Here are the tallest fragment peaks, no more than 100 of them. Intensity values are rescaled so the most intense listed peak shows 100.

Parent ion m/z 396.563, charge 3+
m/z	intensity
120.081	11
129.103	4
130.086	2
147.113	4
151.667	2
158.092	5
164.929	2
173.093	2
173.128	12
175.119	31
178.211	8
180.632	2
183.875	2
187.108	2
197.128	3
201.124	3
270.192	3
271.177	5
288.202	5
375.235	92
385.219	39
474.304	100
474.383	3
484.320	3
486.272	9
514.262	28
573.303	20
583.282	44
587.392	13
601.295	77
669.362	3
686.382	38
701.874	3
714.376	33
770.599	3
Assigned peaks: 175.12: y1 +R; 288.20: y2 +L; 375.24: y3 +S; 474.30: y4 +V; 587.39: y5 +L; 270.19: b2 +RL; 385.22: b3 +D; 514.26: b4 +E; 601.30: b5 +S; 714.38: b6 +L; 158.09: y1-NH3; 271.18: y2-NH3; 583.28: b5-H2O; 686.38: a6; 173.13: int(SL-CO); 187.11: int(VS); 201.12: int(SL)
Leading candidate: RLDESLVSLR, 0.99
Elemental formula: C50H90N16O17
Share of listed intensity explained: 86%
Bond coverage: 8 of 9
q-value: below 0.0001

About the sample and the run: Species in the dataset: Spodoptera frugiperda and Trichoplusia ni. Sample details: strain: High Five; material: cells; extract: tryptic peptides, high pH reversed-phase prefractionated; method: MaxQuant Andromeda peak list, HCD FTMS. Protease used: trypsin. Fragment peaks have been charge-reduced to 1+ wherever their charge could be determined.